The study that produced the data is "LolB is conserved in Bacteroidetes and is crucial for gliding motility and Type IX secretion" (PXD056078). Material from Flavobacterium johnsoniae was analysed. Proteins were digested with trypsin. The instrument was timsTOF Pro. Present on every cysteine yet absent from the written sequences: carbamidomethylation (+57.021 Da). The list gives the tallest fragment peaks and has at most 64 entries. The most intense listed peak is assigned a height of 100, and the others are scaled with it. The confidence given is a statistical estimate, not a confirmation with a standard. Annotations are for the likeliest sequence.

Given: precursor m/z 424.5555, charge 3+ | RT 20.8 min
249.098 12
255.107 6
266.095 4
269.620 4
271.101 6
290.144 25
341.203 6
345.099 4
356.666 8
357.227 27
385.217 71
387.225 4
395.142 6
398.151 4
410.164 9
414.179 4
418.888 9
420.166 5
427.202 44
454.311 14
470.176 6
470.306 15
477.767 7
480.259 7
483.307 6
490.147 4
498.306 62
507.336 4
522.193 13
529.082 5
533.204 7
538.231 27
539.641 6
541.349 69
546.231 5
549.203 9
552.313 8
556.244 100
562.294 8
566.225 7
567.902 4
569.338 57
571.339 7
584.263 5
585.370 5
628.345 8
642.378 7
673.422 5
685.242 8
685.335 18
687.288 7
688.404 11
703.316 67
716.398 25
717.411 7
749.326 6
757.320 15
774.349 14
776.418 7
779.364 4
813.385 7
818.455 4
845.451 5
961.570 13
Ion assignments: {"269.620": "y4-H2O^2", "290.144": "y2", "385.217": "b3", "427.202": "y3", "470.306": "a4", "498.306": "b4", "538.231": "y4-H2O", "552.313": "b5-NH3", "556.244": "y4", "569.338": "b5", "703.316": "y5", "716.398": "b6", "757.320": "y6-NH3", "774.349": "y6", "845.451": "b7"}
Interpretation: RVELAFEHDR
Probability correct: 99%
Not ruled out: none in contention
PTMs: none
Calculated mass: 1270.6418 Da
Precursor mass error: +2.2 ppm
Backbone bonds with an ion: 6 of 9
Taxon: Flavobacterium johnsoniae
Neutral mass: 1270.645 Da
Stretches of unproven order: R1-E3, D9-R10